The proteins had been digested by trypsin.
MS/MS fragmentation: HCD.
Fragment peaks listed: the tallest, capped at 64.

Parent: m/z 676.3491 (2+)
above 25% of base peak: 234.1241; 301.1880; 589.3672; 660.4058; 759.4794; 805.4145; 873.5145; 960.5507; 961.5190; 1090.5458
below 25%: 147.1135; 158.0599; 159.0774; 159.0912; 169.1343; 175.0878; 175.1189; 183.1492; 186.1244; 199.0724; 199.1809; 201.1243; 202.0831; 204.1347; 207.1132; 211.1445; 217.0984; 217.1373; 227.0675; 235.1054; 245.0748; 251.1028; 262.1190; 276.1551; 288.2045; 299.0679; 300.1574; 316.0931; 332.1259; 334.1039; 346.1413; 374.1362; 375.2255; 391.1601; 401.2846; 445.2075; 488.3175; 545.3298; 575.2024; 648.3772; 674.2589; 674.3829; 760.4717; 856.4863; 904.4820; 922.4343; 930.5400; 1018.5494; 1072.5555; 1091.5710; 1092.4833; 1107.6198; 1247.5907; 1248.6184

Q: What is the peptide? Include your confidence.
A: {"EDFSNVATSIIR": "secure"}

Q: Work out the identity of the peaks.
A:
175.1189: y1
288.2045: y2
401.2846: y3
488.3175: y4
589.3672: y5
660.4058: y6
759.4794: y7
873.5145: y8
960.5507: y9
1107.6198: y10
245.0748: b2
856.4863: y8-NH3
227.0675: b2-H2O
374.1362: b3-H2O
575.2024: b5-H2O
Further peaks fit a co-eluting peptide: NFEGVMEGIVEK (2+, m/z 676.33): y1 147.1135, b2 262.1190, y2 276.1551, y3 375.2255, b3 391.1601, y5 545.3298, y7 805.4145, y8 904.4820, y10 1090.5458